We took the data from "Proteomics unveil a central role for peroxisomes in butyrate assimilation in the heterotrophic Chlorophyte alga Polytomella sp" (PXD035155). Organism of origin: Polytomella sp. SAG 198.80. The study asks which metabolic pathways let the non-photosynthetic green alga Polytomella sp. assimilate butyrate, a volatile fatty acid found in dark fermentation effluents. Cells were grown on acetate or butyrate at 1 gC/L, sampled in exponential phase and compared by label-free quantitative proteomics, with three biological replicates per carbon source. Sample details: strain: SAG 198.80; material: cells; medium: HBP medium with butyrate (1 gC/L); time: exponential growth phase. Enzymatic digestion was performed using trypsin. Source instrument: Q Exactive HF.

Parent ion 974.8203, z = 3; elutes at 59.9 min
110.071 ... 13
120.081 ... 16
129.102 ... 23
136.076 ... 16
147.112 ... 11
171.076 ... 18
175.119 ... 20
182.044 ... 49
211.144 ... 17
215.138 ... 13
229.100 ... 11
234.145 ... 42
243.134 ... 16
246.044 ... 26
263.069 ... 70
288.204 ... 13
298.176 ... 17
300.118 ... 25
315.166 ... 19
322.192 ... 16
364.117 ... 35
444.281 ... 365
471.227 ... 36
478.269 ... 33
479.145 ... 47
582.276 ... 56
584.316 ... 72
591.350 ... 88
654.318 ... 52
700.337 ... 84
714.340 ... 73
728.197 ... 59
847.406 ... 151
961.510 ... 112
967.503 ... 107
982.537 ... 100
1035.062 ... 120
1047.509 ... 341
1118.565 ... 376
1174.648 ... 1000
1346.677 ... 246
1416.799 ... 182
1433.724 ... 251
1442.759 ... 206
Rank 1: DM[+15.9949]TDM[+15.9949]LDFAALHNIKPMIELFPLSK (confidence 90%)
Modifications: oxidation on M2 and oxidation on M5
Elemental formula: C131H208N30O39S3
Calculated monoisotopic mass: 2921.4377 Da
Intensity explained: 38%
Bond coverage: 8 of 24
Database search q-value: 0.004
Residues whose order the peaks leave open: D1-M2, M5-K15, P16-L20, P22-L23
Interpreted peaks: imm. H 110.07, imm. F 120.08, y1-H2O 129.10, y1 147.11, y2 234.15, b2 263.07, internal PLS 298.18, b3-CH4SO 300.12, b3 364.12, y4 444.28, internal PMIE 471.23, b4 479.15, y5 591.35, y10 1174.65